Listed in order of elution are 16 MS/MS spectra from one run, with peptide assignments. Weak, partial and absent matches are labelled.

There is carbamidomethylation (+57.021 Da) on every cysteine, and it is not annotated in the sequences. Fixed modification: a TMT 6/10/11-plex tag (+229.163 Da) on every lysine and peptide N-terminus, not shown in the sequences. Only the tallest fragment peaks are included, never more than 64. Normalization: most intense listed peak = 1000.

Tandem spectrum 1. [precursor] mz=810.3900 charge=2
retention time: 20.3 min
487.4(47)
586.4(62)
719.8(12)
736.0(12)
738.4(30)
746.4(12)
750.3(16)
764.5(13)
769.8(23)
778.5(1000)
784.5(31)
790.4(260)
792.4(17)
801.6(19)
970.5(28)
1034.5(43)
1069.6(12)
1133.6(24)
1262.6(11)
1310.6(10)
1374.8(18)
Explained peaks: 790.4 is y7, 1034.5 is y9 +PM(+15.99), 1133.6 is y10 +V, 487.4 is b2 +QE, 586.4 is b3 +V, 1374.8 is b10
Sequence: QEVPM(+15.99)CTGPEAR (0.55); QEVPMCTGPESR (0.35)
Different peptides fit this precursor.

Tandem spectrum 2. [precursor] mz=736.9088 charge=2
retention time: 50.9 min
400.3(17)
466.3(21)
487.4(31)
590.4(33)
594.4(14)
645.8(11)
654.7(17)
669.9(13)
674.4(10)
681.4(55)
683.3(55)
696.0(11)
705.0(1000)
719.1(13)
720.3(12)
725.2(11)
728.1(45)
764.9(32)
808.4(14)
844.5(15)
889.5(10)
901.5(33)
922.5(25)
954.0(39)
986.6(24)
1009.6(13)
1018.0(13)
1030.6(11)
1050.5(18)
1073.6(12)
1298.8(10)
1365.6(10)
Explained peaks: 1298.8 is b11, 728.1 is precursor-H2O²⁺
Sequence: GLSPAM(+15.99)SPALQR (0.90)
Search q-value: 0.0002
Source protein: Splicing factor ESS-2 homolog (ESS2, Q96DF8)
Position in protein: 389-400
Taxon: Homo sapiens

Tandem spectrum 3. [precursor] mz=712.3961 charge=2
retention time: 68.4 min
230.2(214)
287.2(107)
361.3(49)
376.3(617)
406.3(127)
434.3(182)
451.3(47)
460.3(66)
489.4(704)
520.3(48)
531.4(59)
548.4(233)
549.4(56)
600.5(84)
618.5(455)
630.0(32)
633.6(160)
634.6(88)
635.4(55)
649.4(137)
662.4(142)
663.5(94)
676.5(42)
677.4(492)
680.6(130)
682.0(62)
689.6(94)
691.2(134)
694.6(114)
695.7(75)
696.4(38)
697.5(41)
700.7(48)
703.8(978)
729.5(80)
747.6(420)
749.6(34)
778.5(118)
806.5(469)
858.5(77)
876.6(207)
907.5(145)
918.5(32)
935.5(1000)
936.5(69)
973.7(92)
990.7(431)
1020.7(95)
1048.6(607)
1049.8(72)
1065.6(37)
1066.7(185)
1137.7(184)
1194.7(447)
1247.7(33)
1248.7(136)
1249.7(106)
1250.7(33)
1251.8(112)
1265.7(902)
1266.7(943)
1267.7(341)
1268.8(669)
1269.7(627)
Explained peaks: 376.3 is y1 +K, 489.4 is y2 +I, 618.5 is y3 +E, 747.6 is y4 +E, 876.6 is y5 +E, 990.7 is y6 +N, 1137.7 is y7 +F, 287.2 is b1 +G, 434.3 is b2 +F, 548.4 is b3 +N, 677.4 is b4 +E, 806.5 is b5 +E, 935.5 is b6 +E, 1048.6 is b7 +I, 600.5 is y3-H2O, 729.5 is y4-H2O, 858.5 is y5-H2O, 973.7 is y6-NH3, 531.4 is b3-NH3, 918.5 is b6-NH3, 406.3 is a2, 520.3 is a3, 649.4 is a4, 778.5 is a5, 907.5 is a6, 1020.7 is a7, 703.8 is precursor-H2O²⁺, 549.4 is b3 iso1, 936.5 is b6 iso1, 1049.8 is b7 iso1
Sequence: GFNEEEIK (0.99)
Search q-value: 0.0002
Source protein: NLR family CARD domain-containing protein 3 (NLRC3, Q7RTR2)
Position in protein: 288-295
Taxon: Homo sapiens

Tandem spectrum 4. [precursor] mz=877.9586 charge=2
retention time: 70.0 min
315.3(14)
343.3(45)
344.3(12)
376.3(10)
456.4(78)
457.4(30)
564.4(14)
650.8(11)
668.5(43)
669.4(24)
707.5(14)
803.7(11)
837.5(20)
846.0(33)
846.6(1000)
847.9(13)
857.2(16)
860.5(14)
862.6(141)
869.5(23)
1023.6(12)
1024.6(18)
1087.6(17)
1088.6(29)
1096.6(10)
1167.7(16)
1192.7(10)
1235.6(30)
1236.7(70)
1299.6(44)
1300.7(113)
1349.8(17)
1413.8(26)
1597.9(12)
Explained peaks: 376.3 is y1 +K, 564.4 is y3 +ST, 1299.6 is y9, 343.3 is b1 +I, 456.4 is b2 +I, 668.5 is b4 +PD, 457.4 is b2 iso1, 669.4 is b4 iso1
Sequence: IIPDCSM(+15.99)ESTK (0.90)
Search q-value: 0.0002
Source protein: Upstream stimulatory factor 1 (USF1, P22415)
Position in protein: 225-235
Taxon: Homo sapiens

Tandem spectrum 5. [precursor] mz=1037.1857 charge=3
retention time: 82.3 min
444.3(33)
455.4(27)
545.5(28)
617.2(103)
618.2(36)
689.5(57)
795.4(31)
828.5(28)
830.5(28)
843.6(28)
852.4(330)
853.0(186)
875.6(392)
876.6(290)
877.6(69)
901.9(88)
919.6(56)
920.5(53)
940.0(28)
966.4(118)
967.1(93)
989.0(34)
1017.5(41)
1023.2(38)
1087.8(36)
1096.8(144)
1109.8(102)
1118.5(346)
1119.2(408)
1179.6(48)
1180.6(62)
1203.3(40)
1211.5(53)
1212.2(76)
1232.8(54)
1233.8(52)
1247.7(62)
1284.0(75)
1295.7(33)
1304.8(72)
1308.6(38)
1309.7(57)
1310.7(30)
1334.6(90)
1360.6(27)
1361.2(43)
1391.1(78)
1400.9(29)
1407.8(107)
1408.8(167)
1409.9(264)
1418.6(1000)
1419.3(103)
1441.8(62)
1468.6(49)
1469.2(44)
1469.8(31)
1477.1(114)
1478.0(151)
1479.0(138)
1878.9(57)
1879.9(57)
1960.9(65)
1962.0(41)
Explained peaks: 689.5 is y6, 919.6 is y8 +TE, 1179.6 is y10 +ME, 1308.6 is y11 +E, 1407.8 is y12 +V, 1118.5 is y18²⁺, 444.3 is b2 +TI, 545.5 is b3 +T, 875.6 is b6 +SQD, 1232.8 is b7 +K, 617.2 is b7²⁺, 852.4 is b12²⁺, 901.9 is b13²⁺ +V, 966.4 is b14²⁺ +E, 1109.8 is y18-NH3²⁺, 1408.8 is b22-H2O²⁺, 1233.8 is b7 iso1
Sequence: TITSQDKPSGNDVEMETEANLDTR (0.99)
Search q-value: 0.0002
Source protein: Telomeric repeat-binding factor 1 (TERF1, P54274)
Position in protein: 271-294
Taxon: Homo sapiens

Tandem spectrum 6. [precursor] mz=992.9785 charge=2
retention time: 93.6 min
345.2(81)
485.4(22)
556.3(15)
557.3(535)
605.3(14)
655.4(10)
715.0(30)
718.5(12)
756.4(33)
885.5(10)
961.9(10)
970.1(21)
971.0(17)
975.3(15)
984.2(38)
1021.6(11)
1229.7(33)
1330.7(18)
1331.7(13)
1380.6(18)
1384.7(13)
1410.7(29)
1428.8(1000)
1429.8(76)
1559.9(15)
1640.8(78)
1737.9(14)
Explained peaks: 655.4 is y5, 756.4 is y6 +T, 885.5 is y7 +E, 1428.8 is y12, 715.0 is y12²⁺, 1640.8 is y14 +PD, 345.2 is b1 +D, 557.3 is b3 +PD, 1229.7 is b9, 1330.7 is b10 +T, 1410.7 is y12-H2O, 984.2 is precursor-H2O²⁺, 1429.8 is y12 iso1
Sequence: DPDPPYSVETPYGYR (0.99)
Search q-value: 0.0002
Source protein: KN motif and ankyrin repeat domain-containing protein 2 (KANK2, Q63ZY3)
Position in protein: 27-41
Taxon: Homo sapiens

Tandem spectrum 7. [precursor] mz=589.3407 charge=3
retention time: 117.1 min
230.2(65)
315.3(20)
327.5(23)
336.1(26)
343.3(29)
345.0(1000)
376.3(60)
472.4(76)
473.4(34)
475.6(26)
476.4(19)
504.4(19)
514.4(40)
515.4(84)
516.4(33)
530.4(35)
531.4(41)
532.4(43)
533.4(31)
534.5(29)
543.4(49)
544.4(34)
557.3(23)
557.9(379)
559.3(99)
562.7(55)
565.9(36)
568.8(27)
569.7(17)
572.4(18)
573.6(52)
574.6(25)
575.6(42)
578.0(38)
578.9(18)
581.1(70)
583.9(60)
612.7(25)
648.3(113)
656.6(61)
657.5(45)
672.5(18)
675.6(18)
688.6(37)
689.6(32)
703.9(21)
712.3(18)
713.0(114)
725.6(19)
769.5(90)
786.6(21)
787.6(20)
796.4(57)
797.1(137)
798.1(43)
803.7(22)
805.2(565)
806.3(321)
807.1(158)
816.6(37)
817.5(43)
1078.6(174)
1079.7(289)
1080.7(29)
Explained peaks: 532.4 is y2 +KR, 688.6 is y4 +GV, 345.0 is y4²⁺, 803.7 is y5 +D, 648.3 is y9²⁺, 343.3 is b1 +L, 472.4 is b2 +E, 543.4 is b3 +A, 656.6 is b4 +L, 816.6 is b5 +C, 1078.6 is b7 +FD, 514.4 is y2-H2O, 559.3 is b8-H2O²⁺, 515.4 is a3 or y2-NH3
Sequence: LEALCFDGVKR (0.99)
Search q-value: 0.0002
Source protein: Eukaryotic translation initiation factor 1A, Y-chromosomal (EIF1AY, O14602)
Position in protein: 47-57
Taxon: Homo sapiens

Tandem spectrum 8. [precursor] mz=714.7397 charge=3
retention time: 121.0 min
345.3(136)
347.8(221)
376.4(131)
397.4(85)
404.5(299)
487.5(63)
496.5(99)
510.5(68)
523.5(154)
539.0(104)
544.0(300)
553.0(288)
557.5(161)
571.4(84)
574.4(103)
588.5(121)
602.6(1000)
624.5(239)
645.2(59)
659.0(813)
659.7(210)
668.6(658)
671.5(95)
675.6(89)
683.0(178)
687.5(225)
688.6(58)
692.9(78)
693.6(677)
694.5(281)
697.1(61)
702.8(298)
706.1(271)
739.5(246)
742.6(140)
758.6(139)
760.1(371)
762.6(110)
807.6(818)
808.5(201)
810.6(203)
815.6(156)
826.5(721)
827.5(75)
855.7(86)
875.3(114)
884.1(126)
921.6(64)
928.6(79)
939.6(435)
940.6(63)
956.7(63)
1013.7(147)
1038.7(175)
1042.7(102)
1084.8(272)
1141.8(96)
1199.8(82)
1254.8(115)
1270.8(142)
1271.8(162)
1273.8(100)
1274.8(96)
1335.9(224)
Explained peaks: 376.4 is y1 +K, 523.5 is y2 +M(+15.99), 624.5 is y3 +T, 739.5 is y4 +D, 826.5 is y5 +S, 939.6 is y6 +L, 1038.7 is y7 +V, 1335.9 is y10 +PSL, 668.6 is y10²⁺, 557.5 is b3 +NVN, 347.8 is b4²⁺ +H, 807.6 is b5 +L, 404.5 is b5²⁺, 496.5 is b7²⁺ +PS, 553.0 is b8²⁺ +L, 602.6 is b9²⁺ +V, 659.0 is b10²⁺ +L, 702.8 is b11²⁺ +S, 760.1 is b12²⁺ +D, 810.6 is b13²⁺ +T, 884.1 is b14²⁺ +M(+15.99), 921.6 is y6-H2O, 487.5 is b7-H2O²⁺, 544.0 is b8-H2O²⁺, 693.6 is b11-H2O²⁺, 827.5 is y5 iso1, 940.6 is y6 iso1
Sequence: NVNHLPSLVLSDTM(+15.99)K (0.99)
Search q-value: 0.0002
Source protein: Coiled-coil domain-containing protein 117 (CCDC117, Q8IWD4)
Position in protein: 168-182
Taxon: Homo sapiens

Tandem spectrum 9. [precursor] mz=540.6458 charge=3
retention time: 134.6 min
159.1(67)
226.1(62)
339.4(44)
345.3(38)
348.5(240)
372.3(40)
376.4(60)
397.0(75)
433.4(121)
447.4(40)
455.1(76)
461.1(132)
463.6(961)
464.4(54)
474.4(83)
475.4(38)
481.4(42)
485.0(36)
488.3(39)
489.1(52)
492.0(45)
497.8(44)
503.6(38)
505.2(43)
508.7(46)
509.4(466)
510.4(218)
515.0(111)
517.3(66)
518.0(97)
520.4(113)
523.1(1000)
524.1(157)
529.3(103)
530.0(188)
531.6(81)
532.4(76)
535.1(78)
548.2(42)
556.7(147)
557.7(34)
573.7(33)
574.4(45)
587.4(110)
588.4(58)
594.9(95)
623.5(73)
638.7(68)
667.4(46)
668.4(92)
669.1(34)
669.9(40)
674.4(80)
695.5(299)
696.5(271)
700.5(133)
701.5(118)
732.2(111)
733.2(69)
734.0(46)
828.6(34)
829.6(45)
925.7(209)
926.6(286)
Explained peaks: 345.3 is y3 +AVR, 474.4 is y4 +E, 587.4 is y5 +L, 700.5 is y6 +L, 828.6 is y7 +Q, 925.7 is y8 +P, 463.6 is y8²⁺, 556.7 is y9²⁺ +W, 372.3 is b2 +AA, 509.4 is b3 +H, 695.5 is b4 +W, 348.5 is b4²⁺, 461.1 is b6²⁺ +PQ, 481.4 is a3, 159.1 is imm W
Sequence: AAHWPQLLEAVR (0.99)
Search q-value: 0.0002
Source protein: Kelch-like protein 21 (KLHL21, Q9UJP4)
Position in protein: 214-225
Taxon: Homo sapiens

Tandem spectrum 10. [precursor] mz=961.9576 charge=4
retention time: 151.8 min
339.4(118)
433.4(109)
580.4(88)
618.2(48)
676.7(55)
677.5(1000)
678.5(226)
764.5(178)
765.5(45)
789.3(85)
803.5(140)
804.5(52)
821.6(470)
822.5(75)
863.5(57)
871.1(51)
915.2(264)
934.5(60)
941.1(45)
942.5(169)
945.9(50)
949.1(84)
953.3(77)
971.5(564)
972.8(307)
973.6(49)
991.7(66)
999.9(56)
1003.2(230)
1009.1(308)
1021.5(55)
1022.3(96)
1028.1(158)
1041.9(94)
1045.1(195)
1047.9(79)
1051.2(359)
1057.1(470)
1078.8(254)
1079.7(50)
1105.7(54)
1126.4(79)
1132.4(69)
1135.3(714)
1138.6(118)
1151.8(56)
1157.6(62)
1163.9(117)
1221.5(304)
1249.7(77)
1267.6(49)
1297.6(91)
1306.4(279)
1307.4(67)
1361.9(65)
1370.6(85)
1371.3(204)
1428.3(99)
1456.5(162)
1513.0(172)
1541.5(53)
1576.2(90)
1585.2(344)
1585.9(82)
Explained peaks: 433.4 is y2 +GK, 580.4 is y3 +F, 677.5 is y4 +P, 339.4 is y4²⁺, 764.5 is y5 +S, 821.6 is y6 +G, 934.5 is y7 +L, 991.7 is y8 +G, 1105.7 is y9 +N, 618.2 is y10²⁺ +E, 789.3 is y14²⁺, 1009.1 is y18²⁺, 1151.8 is y20²⁺ +ER, 863.5 is b7, 1267.6 is b11, 915.2 is b15²⁺, 972.8 is b16²⁺ +D, 1135.3 is b19²⁺ +PDL, 1163.9 is b20²⁺ +G, 1221.5 is b21²⁺ +D, 1306.4 is b23²⁺ +GL, 1370.6 is b24²⁺ +E, 1456.5 is b26²⁺ +NG, 1513.0 is b27²⁺ +L, 1541.5 is b28²⁺ +G, 1585.2 is b29²⁺ +S, 803.5 is y6-H2O, 1361.9 is b24-H2O²⁺, 1576.2 is b29-H2O²⁺ or b29-NH3²⁺, 678.5 is y4 iso1, 765.5 is y5 iso1, 822.5 is y6 iso1
Sequence: ASSTGTESSDDFEERDPDLGDGLENGLGSPFGK (0.99)
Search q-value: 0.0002
Source protein: GEM-interacting protein (GMIP, Q9P107)
Position in protein: 452-484
Taxon: Homo sapiens

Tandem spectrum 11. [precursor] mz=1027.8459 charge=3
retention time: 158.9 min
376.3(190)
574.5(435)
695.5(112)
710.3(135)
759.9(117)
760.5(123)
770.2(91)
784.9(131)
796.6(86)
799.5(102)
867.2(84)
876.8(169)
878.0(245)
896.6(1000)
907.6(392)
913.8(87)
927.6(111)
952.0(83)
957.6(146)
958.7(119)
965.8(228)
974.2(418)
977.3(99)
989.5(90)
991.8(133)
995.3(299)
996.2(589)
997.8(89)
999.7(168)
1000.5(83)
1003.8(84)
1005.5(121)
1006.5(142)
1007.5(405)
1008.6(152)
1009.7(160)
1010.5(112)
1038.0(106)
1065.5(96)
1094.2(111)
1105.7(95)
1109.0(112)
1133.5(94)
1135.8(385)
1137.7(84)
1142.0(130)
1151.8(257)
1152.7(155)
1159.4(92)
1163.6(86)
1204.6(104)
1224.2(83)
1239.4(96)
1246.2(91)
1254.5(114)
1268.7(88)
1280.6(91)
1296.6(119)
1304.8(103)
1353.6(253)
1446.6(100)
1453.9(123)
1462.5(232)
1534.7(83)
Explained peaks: no ion series assigned
Sequence: unknown

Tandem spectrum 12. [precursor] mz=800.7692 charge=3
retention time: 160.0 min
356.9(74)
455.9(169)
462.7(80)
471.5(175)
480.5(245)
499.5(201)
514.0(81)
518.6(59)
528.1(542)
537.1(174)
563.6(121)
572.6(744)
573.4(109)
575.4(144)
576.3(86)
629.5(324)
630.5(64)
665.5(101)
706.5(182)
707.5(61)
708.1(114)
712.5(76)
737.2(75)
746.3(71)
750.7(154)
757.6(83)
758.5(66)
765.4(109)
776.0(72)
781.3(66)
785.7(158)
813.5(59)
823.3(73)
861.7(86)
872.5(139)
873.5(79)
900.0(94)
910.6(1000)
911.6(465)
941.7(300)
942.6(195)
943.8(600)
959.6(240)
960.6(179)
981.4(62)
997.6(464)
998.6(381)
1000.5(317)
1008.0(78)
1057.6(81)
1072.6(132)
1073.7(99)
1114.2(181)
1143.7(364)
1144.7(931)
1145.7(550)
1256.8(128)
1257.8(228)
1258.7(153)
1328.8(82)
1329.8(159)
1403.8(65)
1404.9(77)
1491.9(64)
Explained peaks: 518.6 is y4, 575.4 is y5 +G, 712.5 is y6 +H, 356.9 is y6²⁺, 813.5 is y7 +T, 910.6 is y8 +P, 455.9 is y8²⁺, 997.6 is y9 +S, 499.5 is y9²⁺, 1144.7 is y10 +F, 1257.8 is y11 +I, 1328.8 is y12 +A, 765.4 is y14²⁺ +SI, 757.6 is b5, 872.5 is b6 +D, 959.6 is b7 +S, 480.5 is b7²⁺, 1072.6 is b8 +I, 537.1 is b8²⁺, 1143.7 is b9 +A, 1256.8 is b10 +I, 1403.8 is b11 +F, 737.2 is b12-H2O²⁺, 785.7 is b13-H2O²⁺, 572.6 is b9²⁺ or y10²⁺, 629.5 is y11²⁺ or b4, 941.7 is b7-H2O or y17-H2O²⁺, 873.5 is b6 iso1, 911.6 is y8 iso1, 960.6 is b7 iso1, 1073.7 is b8 iso1, 1145.7 is y10 iso1, 1258.7 is y11 iso1
Sequence: IGTQQDSIAIFSPTHGMVIR (0.99)
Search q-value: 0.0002
Source protein: CD226 antigen (CD226, Q15762)
Position in protein: 53-72
Taxon: Homo sapiens

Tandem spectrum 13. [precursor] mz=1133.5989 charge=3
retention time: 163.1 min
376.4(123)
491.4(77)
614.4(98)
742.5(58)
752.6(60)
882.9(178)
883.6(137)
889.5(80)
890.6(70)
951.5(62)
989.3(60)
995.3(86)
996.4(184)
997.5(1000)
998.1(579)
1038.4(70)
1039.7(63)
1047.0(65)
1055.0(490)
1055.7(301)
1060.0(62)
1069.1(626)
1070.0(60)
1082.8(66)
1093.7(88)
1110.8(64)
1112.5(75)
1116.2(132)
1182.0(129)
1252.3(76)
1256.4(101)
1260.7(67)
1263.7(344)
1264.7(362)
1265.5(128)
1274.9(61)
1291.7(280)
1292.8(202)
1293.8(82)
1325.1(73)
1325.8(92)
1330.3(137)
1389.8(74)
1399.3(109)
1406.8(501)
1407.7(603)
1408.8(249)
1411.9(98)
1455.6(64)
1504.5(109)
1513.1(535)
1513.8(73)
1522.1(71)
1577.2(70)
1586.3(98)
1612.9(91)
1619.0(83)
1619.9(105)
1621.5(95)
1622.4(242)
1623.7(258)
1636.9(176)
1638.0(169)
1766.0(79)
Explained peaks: 376.4 is y1 +K, 491.4 is y2 +D, 951.5 is y6, 1038.4 is y7 +S, 1263.7 is y10 +PGA, 997.5 is y14²⁺, 1055.0 is y15²⁺ +D, 1112.5 is y16²⁺ +D, 614.4 is b3 +QQQ, 742.5 is b4 +Q, 889.5 is b5 +F, 1291.7 is b9, 1406.8 is b10 +D, 882.9 is b11²⁺ +K, 995.3 is b13²⁺ +PQ, 1325.1 is b20²⁺, 1292.8 is b9 iso1
Sequence: QQQQFSSLDDKPQFPGASAEFIDK (0.99)
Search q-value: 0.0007
Source protein: 2-oxoisovalerate dehydrogenase subunit alpha, mitochondrial (BCKDHA, P12694)
Position in protein: 41-64
Taxon: Homo sapiens

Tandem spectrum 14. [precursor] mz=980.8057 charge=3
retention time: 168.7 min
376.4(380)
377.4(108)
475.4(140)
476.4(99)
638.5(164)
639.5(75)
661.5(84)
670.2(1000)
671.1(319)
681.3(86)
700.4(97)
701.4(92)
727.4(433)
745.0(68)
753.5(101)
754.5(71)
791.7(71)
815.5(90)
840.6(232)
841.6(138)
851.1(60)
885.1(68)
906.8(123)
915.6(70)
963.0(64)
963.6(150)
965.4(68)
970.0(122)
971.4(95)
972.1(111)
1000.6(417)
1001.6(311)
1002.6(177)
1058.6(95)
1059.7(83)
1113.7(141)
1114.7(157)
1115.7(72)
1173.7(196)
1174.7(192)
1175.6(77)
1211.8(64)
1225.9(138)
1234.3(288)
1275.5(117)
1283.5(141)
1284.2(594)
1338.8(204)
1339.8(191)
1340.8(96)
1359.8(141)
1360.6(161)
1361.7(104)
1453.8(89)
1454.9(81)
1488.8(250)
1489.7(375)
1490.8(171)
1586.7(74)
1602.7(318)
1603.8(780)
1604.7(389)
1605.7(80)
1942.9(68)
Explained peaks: 376.4 is y1 +K, 475.4 is y2 +V, 638.5 is y3 +Y, 753.5 is y4 +D, 840.6 is y5 +S, 1000.6 is y6 +C, 1113.7 is y7 +L, 1338.8 is y9 +PQ, 670.2 is y9²⁺, 727.4 is y10²⁺ +N, 791.7 is y11²⁺ +E, 700.4 is b4, 815.5 is b5 +D, 1058.6 is b7 +NE, 1173.7 is b8 +D, 1359.8 is b9 +W, 1488.8 is b10 +E, 745.0 is b10²⁺, 1602.7 is b11 +N, 971.4 is b14²⁺ +PQL, 1283.5 is b19²⁺, 377.4 is y1 iso1, 639.5 is y3 iso1, 841.6 is y5 iso1, 1001.6 is y6 iso1, 1339.8 is y9 iso1
Sequence: IEDIDNEDWENPQLCSDYVK (0.99)
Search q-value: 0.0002
Source protein: G2/mitotic-specific cyclin-B2 (CCNB2, O95067)
Position in protein: 117-136
Taxon: Homo sapiens

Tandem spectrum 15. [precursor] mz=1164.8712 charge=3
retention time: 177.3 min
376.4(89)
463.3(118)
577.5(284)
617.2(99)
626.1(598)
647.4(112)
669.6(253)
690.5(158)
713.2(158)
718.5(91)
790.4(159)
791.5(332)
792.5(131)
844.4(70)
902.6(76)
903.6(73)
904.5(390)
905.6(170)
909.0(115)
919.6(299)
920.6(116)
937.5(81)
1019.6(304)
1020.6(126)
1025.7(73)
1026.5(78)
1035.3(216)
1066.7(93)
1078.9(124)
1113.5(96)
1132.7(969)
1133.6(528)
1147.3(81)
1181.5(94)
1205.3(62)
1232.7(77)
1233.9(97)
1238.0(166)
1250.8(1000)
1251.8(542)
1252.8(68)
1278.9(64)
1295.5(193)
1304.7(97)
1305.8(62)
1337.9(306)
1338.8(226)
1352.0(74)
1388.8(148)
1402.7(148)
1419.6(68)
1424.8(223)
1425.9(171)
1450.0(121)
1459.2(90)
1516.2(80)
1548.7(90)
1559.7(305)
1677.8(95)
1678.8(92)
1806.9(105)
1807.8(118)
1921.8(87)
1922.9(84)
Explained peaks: 376.4 is y1 +K, 463.3 is y2 +S, 577.5 is y3 +N, 690.5 is y4 +L, 791.5 is y5 +T, 919.6 is y6 +Q, 1066.7 is y7 +F, 1250.8 is y9 +PS, 626.1 is y9²⁺, 1337.9 is y10 +S, 669.6 is y10²⁺, 1424.8 is y11 +S, 713.2 is y11²⁺, 844.4 is y13²⁺ +DF, 1181.5 is y19²⁺, 1238.0 is y20²⁺ +I, 1295.5 is y21²⁺ +D, 647.4 is b4, 718.5 is b5 +A, 904.5 is b6 +W, 1019.6 is b7 +D, 1132.7 is b8 +I, 1304.7 is b10 +GD, 1419.6 is b11 +D, 1548.7 is b12 +E, 1677.8 is b13 +E, 1806.9 is b14 +E, 1921.8 is b15 +D, 1035.3 is b16²⁺ +F, 1078.9 is b17²⁺ +S, 1352.0 is b22²⁺, 1559.7 is b26²⁺, 902.6 is y6-NH3, 1232.7 is y9-H2O, 1205.3 is b20-H2O²⁺, 1278.9 is b21-H2O²⁺, 1450.0 is b24-H2O²⁺, 792.5 is y5 iso1, 905.6 is b6 iso1, 920.6 is y6 iso1, 1020.6 is b7 iso1, 1133.6 is b8 iso1, 1251.8 is y9 iso1, 1305.8 is b10 iso1, 1338.8 is y10 iso1, 1425.9 is y11 iso1, 1678.8 is b13 iso1, 1807.8 is b14 iso1, 1922.9 is b15 iso1
Sequence: NTSDAWDIGDDEEEDFSSPSFQTLNSK (0.99)
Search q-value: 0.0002
Source protein: TBC1 domain family member 22B (TBC1D22B, Q9NU19)
Position in protein: 65-91
Taxon: Homo sapiens

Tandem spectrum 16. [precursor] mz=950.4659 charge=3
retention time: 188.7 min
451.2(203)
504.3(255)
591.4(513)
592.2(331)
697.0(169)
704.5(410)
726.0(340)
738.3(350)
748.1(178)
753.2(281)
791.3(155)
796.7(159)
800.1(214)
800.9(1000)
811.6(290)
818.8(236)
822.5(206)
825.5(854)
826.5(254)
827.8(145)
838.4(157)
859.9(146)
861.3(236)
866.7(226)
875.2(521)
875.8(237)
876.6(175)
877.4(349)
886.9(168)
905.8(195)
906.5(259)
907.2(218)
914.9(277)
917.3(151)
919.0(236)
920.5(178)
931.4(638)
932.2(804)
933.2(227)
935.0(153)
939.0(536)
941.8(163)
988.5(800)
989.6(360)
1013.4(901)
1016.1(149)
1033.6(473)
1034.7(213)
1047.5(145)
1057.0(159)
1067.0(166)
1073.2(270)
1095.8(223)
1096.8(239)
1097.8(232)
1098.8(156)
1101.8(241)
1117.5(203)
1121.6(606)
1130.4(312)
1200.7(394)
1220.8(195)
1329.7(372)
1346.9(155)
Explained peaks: 504.3 is y4, 738.3 is y6 +FS, 825.5 is y7 +S, 988.5 is y8 +Y, 704.5 is b4, 1033.6 is b7 +SLE, 753.2 is b12²⁺, 875.2 is b14²⁺ +DE, 931.4 is b15²⁺ +I, 1013.4 is b16²⁺ +Y, 1057.0 is b17²⁺ +S, 1047.5 is b17-H2O²⁺, 591.4 is y5 or b3, 1130.4 is y20²⁺ or b18²⁺, 826.5 is y7 iso1, 989.6 is y8 iso1, 1034.7 is b7 iso1
Sequence: MVMISLEGEDGLDEIYSFSESLR (0.90)
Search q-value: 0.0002
Source protein: X-ray repair cross-complementing protein 5 (XRCC5, P13010)
Position in protein: 210-232
Taxon: Homo sapiens

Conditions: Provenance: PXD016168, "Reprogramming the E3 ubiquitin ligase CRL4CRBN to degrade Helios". organism=Homo sapiens. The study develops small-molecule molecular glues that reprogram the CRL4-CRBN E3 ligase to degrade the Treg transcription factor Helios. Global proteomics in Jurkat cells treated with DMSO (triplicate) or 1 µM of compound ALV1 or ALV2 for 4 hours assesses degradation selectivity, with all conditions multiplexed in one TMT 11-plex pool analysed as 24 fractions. The sample: run type: fraction series; strain: Jurkat; material: cells; health: T-cell acute lymphoblastic leukemia cell line; time: 4 hours; tmt channels: vehicle (DMSO) x3, ALV1 1 µM, ALV2 1 µM; fraction: 20. Protease for the digest: trypsin. Acquired on Orbitrap Fusion Lumos with CID. MS2 resolution: low (0.5 m/z tolerance).